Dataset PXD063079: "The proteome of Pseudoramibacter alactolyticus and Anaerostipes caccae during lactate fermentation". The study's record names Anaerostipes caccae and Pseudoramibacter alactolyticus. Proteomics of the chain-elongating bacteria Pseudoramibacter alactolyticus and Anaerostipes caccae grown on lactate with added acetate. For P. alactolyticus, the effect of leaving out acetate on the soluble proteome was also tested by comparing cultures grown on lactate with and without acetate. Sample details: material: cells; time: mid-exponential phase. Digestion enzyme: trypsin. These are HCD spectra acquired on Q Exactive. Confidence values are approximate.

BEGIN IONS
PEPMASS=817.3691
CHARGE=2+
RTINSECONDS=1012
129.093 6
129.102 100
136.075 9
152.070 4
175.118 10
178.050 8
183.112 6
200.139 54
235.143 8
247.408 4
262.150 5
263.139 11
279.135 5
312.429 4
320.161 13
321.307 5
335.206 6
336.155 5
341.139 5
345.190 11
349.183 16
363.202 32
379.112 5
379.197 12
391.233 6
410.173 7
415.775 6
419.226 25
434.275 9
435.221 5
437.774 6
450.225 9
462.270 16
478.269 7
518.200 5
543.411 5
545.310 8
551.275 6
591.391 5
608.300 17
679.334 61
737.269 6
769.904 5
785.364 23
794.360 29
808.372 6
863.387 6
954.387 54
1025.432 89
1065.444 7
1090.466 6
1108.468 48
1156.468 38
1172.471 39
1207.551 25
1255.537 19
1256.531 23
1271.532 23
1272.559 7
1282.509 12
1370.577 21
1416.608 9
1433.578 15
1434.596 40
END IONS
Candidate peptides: {"AKYVM(ox)AC(cam)DAGTTSSR": "secure"}
Modified residues: oxidation on M5 and carbamidomethylation on C7
Molecular formula: C65H108N20O25S2
Matched intensity: 61%
Cleavages seen: 13 of 14
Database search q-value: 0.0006
Protein match: Glycerol kinase (glpK, E6MJW5)
Protein positions: 2-16
Measured neutral mass: 1632.724 Da
Annotation:
  136.08 immonium Y
  175.12 y_1
  183.11 b_2-NH3
  200.14 b_2
  235.14 int(YV-CO)
  262.15 y_2
  263.14 int(YV)
  335.21 a_3
  345.19 b_3-H2O
  349.18 y_3
  363.20 b_3
  379.11 int(M(ox)AC(cam))
  391.23 int(KYV)
  410.17 int(YVM(ox))
  434.28 a_4
  450.23 y_4
  462.27 b_4
  545.31 b_5-CH4SO
  551.28 y_5
  608.30 y_6
  679.33 y_7
  785.36 precursor-CH4SO++
  794.36 y_8
  808.37 precursor-H2O++
  954.39 y_9
  1025.43 y_10
  1065.44 b_10-H2O
  1108.47 y_11-CH4SO
  1172.47 y_11
  1271.53 y_12
  1434.60 y_13